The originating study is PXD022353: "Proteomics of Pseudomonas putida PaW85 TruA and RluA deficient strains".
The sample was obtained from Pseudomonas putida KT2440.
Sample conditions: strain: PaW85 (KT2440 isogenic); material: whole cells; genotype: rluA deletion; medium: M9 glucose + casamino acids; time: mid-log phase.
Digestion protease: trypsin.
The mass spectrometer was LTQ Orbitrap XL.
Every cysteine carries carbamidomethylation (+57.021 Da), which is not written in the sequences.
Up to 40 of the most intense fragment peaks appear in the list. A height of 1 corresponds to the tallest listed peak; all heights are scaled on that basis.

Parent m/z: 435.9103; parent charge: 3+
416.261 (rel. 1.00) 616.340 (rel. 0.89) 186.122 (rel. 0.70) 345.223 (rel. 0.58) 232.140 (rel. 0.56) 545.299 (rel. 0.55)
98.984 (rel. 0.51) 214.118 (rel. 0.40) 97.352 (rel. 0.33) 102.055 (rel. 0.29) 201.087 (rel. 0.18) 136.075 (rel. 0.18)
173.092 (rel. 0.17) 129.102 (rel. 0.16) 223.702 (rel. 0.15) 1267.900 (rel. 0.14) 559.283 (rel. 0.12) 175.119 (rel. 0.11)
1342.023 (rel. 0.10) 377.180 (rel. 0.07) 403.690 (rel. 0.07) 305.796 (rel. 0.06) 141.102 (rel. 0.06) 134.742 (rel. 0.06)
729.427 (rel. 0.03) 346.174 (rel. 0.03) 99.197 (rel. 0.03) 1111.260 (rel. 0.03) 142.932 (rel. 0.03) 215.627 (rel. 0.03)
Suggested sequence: NVYSLLAEALGR (50%); or NVYSLLAEAIGR (50%)
The sequence fits with Ile and with Leu.
Neutral mass: 1304.709 Da
Matched peaks for the first candidate: 175.119 [y1], 232.140 [y2], 345.223 [y3], 416.261 [y4], 545.299 [y5], 616.340 [y6], 729.427 [y7], 214.118 [b2], 377.180 [b3], 559.283 [b5-H2O], 186.122 [a2], 173.092 [int AE-CO], 201.087 [int AE], 102.055 [immonium E], 136.075 [immonium Y]